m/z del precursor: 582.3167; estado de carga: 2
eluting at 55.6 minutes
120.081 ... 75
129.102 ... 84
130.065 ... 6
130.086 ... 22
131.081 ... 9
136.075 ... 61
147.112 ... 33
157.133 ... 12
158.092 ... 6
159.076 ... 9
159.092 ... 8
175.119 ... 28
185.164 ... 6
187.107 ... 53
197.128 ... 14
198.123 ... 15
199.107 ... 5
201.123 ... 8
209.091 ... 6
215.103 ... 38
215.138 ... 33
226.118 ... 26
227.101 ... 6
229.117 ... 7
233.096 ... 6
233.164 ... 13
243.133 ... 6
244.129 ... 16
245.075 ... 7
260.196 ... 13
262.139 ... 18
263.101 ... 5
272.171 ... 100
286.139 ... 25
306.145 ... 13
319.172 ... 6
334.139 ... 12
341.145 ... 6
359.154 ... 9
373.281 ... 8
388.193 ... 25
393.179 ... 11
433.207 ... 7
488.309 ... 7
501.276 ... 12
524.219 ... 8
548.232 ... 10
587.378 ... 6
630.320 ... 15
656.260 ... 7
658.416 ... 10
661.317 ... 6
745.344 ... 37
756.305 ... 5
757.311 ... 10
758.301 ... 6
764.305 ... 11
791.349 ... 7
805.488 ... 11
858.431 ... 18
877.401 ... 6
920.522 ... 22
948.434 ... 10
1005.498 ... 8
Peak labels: 147.112 = y1+ +K | 260.196 = y2+ +I | 373.281 = y3+ +I | 488.309 = y4+ +D | 587.378 = y5+ +V | 658.416 = y6+ +A | 805.488 = y7+ +F | 920.522 = y8+ +D | 244.129 = b2+ +N(deam)K | 359.154 = b3+ +D | 791.349 = b7+ | 129.102 = y1-H2O+ | 130.086 = y1-NH3+ | 226.118 = b2-H2O+ | 227.101 = b2-NH3+ | 341.145 = b3-H2O+ | 286.139 = int AVD | 334.139 = int DFA | 433.207 = int DFAV | 120.081 = immonium F
Likeliest peptide: N(deam)KDFAVDIIK
Confidence: 0.98
Also possible: none close
PTMs: deamidation on N1; Formula: C53H86N12O17; Theoretical neutral mass: 1162.6234 Da; Backbone bonds with an ion: 8 of 9; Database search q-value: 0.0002; Observed mass: 1162.619 Da; Residues whose order the peaks leave open: N1-K2

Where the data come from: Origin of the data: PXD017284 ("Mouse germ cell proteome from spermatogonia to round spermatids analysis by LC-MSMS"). The sample under study is from Mus musculus. Experimental condition: material: male germ cells; time: round spermatids; fraction: fraction 1. Digestion was done with trypsin. Acquisition details: instrument Q Exactive HF, fragmentation HCD.